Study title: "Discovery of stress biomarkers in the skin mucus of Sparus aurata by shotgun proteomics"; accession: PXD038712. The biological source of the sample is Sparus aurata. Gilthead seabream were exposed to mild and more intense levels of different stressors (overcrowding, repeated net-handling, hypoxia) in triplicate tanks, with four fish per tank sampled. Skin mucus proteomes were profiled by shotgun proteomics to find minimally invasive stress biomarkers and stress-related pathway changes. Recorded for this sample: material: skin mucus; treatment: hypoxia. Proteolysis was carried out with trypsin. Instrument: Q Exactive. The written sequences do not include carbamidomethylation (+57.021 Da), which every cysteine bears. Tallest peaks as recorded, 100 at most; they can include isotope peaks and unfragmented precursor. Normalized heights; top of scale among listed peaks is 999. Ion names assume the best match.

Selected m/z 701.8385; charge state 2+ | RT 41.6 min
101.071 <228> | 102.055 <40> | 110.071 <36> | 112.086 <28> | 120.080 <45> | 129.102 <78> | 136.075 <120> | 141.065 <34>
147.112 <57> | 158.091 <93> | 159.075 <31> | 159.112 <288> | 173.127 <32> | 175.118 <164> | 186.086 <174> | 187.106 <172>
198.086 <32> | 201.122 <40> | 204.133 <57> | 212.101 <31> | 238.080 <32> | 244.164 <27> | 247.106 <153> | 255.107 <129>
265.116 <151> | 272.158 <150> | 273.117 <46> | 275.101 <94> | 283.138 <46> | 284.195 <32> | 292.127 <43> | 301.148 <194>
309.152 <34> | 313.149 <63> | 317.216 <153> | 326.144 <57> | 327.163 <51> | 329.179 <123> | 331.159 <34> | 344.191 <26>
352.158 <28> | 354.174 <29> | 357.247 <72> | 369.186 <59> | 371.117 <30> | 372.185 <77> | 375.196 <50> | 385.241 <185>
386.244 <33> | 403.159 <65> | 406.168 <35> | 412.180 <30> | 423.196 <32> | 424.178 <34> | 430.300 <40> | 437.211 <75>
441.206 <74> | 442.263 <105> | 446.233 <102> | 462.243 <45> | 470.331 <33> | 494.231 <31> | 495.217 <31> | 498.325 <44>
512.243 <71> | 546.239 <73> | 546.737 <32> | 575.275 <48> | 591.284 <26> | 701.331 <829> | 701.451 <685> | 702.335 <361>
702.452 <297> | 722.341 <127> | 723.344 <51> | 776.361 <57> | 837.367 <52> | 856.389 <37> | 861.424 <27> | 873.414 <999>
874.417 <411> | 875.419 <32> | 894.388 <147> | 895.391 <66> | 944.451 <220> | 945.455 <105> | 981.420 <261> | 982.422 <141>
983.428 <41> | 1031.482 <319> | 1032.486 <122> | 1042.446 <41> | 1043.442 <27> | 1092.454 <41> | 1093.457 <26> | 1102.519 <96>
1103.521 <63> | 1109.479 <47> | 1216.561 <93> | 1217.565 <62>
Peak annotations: 175.118 -> y1 +R; 462.243 -> y3 +TW; 591.284 -> y4 +E; 776.361 -> y6 +GQ; 873.414 -> y7 +P; 437.211 -> y7(2+); 944.451 -> y8 +A; 1031.482 -> y9 +S; 1102.519 -> y10 +A; 1216.561 -> y11 +N; 187.106 -> b2 +SV; 301.148 -> b3 +N; 372.185 -> b4 +A; 158.091 -> y1-NH3; 856.389 -> y7-NH3; 283.138 -> b3-H2O; 354.174 -> b4-H2O; 441.206 -> b5-H2O; 512.243 -> b6-H2O; 159.112 -> a2; 344.191 -> a4; 141.065 -> int. AS-H2O; 159.075 -> int. AS; 186.086 -> int. NA; 255.107 -> int. NAS-H2O; 273.117 -> int. NAS; 313.149 -> int. SAPG; 327.163 -> int. ASAP; 412.180 -> int. PGQE; 101.071 -> imm(Q); 102.055 -> imm(E); 112.086 -> imm(R-NH3); 874.417 -> y7 M+1; 875.419 -> y7 M+2; 945.455 -> y8 M+1; 1032.486 -> y9 M+1; 1103.521 -> y10 M+1; 1217.565 -> y11 M+1
Matches:
- SVNASAPGQETWR: 99%
Theoretical neutral mass: 1401.6637 Da
Precursor error: -0.9 ppm
Share of listed intensity explained: 45%
Backbone bonds with an ion: 9 of 12
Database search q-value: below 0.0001
From protein: Periplakin (PPL, A0A671V0I1)
Position in protein: 883-895
Neutral mass: 1401.662 Da
Order taken from the database: S1-V2, G8-Q9, T11-W12